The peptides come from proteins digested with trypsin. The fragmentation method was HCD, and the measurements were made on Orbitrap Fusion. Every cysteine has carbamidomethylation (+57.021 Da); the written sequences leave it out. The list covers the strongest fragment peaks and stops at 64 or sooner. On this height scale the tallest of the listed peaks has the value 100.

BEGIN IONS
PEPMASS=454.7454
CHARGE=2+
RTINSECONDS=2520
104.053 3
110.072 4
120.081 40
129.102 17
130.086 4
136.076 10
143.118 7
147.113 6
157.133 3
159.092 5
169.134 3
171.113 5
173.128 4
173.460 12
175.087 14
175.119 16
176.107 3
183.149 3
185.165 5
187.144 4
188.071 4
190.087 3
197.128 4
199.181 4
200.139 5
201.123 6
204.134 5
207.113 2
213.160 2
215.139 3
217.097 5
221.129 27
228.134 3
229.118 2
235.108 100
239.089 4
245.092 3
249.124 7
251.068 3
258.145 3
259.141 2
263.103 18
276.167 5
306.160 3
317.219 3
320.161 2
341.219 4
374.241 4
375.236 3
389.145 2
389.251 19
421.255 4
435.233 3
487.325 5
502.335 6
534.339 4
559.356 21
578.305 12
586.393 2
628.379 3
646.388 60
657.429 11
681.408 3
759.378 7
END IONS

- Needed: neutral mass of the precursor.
  907.476 Da; that is (m/z − 1.00728) times 2.

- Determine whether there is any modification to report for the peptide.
  No, none.

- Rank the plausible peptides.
  1) DFSGILTR - high

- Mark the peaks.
  235.108 -> a2, 646.388 -> y6, 120.081 -> imm. F, 559.356 -> y5, 389.251 -> y3, 263.103 -> b2, 175.119 -> y1, 143.118 -> int GI-CO, 502.335 -> y4, 276.167 -> y2, 171.113 -> int GI, 187.144 -> int LT-CO, 197.128 -> int LT-H2O, 628.379 -> y6-H2O, 215.139 -> int LT, 258.145 -> int SGI, 245.092 -> b2-H2O, 259.141 -> y2-NH3, 389.145 -> b4-H2O

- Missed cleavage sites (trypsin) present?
  None were missed.

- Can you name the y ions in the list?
  y1, y2, y3, y4, y5 and y6.